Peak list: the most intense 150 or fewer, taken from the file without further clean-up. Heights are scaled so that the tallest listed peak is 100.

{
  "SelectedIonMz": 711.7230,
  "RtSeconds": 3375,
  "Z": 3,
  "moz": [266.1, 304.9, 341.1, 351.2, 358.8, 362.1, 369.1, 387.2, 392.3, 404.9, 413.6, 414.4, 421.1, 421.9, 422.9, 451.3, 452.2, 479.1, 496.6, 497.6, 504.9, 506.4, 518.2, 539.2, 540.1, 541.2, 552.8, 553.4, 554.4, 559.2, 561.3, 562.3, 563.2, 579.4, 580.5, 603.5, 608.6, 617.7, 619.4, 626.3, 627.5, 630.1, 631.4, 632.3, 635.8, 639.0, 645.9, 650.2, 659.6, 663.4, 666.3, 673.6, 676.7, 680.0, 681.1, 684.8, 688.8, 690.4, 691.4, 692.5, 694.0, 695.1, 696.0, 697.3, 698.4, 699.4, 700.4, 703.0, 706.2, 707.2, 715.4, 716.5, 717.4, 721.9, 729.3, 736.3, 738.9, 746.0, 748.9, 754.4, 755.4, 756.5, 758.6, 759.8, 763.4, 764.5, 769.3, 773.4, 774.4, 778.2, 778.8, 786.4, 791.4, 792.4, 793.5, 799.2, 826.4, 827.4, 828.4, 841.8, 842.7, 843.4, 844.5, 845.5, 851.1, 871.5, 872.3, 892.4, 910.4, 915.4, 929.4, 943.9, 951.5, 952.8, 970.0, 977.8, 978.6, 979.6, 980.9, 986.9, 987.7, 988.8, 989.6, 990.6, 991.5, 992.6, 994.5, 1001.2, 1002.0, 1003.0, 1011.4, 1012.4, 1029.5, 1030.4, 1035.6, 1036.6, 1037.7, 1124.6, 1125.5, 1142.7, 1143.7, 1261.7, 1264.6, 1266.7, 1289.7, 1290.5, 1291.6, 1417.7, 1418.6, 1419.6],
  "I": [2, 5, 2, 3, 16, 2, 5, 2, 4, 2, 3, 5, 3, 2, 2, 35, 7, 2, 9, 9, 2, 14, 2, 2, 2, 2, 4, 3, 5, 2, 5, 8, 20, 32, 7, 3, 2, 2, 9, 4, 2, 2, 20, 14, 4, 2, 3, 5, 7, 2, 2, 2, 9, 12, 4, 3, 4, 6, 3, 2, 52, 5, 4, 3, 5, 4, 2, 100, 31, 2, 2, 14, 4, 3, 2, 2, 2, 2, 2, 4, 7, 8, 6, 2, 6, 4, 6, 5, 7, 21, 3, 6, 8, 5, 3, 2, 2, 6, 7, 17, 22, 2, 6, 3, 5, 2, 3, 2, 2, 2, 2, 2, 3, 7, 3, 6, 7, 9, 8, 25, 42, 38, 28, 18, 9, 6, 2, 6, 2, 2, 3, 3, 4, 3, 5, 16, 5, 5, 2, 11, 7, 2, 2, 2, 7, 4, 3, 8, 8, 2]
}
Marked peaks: 451.3 y1 +K(+304.21), 579.4 y2 +Q, 716.5 y3 +H, 358.8 y3^2, 844.5 y4 +Q, 496.6 y5^2 +F, 392.3 b1 +(+304.21)-S, 626.3 b3 +FS, 1029.5 b7, 1142.7 b8 +L, 1289.7 b9 +F, 1417.7 b10 +Q, 778.2 b11^2 +H, 506.4 b7-H2O^2, 706.2 prec-H2O^3, 452.2 y1 iso1, 580.5 y2 iso1, 627.5 b3 iso1, 717.4 y3 iso1, 845.5 y4 iso1, 1030.4 b7 iso1, 1143.7 b8 iso1, 1290.5 b9 iso1, 1418.6 b10 iso1
Leading candidate: (+304.21)-SFSQSSTLFQHQK(+304.21) (very strong, 99%)
Mods: a TMTpro tag on the N-terminus and a TMTpro tag on K13; Theoretical neutral mass: 2132.1511 Da; Share of listed intensity explained: 24%; Bond coverage: 8 of 12; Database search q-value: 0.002; Measured neutral mass: 2132.147 Da; Order taken from the database: F2-S3, Q4-T7

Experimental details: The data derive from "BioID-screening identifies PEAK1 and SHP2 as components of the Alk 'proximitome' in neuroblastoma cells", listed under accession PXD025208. Sample organism: Homo sapiens. The study used BioID proximity labelling to identify proteins near the receptor tyrosine kinase ALK in neuroblastoma cells. Cells expressing inducible ALK-BirA* fusions were stimulated with ALKAL ligands with or without the ALK inhibitor lorlatinib. Biotinylated proteins were pulled down and quantified by TMT multiplexing. Digested with trypsin. Setup: Orbitrap Fusion Lumos, CID. MS2 resolution: low (0.5 m/z tolerance).